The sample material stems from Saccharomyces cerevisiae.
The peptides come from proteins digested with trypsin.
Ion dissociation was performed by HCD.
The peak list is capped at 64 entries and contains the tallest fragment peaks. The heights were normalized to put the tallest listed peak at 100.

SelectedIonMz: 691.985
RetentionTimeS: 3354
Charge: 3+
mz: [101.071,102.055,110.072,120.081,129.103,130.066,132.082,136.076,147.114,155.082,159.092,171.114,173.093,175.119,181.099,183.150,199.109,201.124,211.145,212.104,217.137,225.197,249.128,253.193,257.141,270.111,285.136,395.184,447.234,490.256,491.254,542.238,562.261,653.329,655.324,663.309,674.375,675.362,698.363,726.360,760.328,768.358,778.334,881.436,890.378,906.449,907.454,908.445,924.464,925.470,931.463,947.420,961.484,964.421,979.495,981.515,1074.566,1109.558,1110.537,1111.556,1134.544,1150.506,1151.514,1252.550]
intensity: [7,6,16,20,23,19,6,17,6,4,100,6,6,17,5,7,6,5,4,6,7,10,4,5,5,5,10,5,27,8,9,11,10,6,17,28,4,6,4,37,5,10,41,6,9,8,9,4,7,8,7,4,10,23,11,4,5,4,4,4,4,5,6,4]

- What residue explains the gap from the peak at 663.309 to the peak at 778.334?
  A gap of 115.025 fits aspartate (D), residue mass 115.027.

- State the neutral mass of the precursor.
  It is 2072.933 Da, since (m/z − 1.00728) × 3 gives that value.

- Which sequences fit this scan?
  HFQELAPTWWDTDGSQR
Match probability: 90%
Alternatives: none

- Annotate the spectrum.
  101.071 Q immonium; 102.055 E immonium; 110.072 H immonium; 120.081 F immonium; 159.092 W immonium; 171.114 internal PT-28; 175.119 y1; 181.099 internal PT-18; 199.109 internal PT; 257.141 a2; 285.136 b2; 395.184 b3-18; 447.234 y4; 542.238 b4; 562.261 y5; 655.324 b5; 663.309 y6; 698.363 a6; 726.360 b6; 760.328 y7-18; 778.334 y7; 906.449 b8-18; 907.454 b8-18 isotope; 924.464 b8; 925.470 b8 isotope; 964.421 y8; 1110.537 b9; 1150.506 y9; 1151.514 y9 isotope

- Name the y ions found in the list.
  y1, y4, y5, y6, y7, y8 and y9.

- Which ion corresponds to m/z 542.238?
  m/z: 542.238 | Ion: b4 | Description: the first 4 residues (HFQE), charge 1+

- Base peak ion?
  The peak at m/z 159.092 belongs to W immonium, i.e. the immonium ion of tryptophan.

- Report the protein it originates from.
  Ubiquinone biosynthesis O-methyltransferase, mitochondrial (COQ3, P27680), residues 43 to 59.